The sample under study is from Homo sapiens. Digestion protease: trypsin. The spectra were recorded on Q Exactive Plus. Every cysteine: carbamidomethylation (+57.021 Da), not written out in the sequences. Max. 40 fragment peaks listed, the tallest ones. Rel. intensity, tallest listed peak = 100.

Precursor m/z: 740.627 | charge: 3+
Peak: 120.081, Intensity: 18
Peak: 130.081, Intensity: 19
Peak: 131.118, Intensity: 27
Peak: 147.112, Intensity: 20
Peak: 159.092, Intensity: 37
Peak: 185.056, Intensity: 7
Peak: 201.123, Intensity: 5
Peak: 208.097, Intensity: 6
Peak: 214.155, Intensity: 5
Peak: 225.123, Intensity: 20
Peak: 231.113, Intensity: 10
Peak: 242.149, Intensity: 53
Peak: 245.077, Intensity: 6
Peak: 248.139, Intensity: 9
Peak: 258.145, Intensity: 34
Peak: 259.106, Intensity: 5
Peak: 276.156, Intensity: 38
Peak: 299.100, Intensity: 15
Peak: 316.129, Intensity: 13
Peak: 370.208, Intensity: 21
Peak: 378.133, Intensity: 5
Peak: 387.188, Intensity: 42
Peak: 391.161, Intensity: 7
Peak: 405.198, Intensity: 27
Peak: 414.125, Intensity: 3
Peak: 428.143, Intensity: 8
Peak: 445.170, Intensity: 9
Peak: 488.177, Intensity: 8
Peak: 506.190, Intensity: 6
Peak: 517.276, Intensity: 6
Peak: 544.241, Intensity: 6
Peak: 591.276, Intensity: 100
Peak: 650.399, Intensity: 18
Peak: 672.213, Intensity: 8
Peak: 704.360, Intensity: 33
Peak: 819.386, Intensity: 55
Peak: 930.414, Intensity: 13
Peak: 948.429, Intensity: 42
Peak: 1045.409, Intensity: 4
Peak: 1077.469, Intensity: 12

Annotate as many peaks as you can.
147.112 is y1 | 276.156 is y2 | 405.198 is y3 | 591.276 is y4 | 704.360 is y5 | 819.386 is y6 | 948.429 is y7 | 1077.469 is y8 | 242.149 is b2 | 370.208 is b3 | 517.276 is b4 | 258.145 is y2-H2O | 387.188 is y3-H2O | 930.414 is y7-H2O | 225.123 is b2-NH3 | 214.155 is a2 | 245.077 is int DE | 316.129 is int WE | 391.161 is int QFD | 445.170 is int WEE | 506.190 is int QFDD | 544.241 is int EDIW | 120.081 is imm F | 159.092 is imm W

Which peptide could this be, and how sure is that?
#1 IQQFDDGGS(+79.97)DEEDIWEEK - 99%

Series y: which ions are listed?
y1, y2, y3, y4, y5, y6, y7 and y8.

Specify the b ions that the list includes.
b2, b3 and b4.

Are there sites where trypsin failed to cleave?
Zero missed sites.

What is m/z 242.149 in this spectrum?
What appears at m/z 242.149 is b2, namely the first 2 residues (IQ), charge 1+.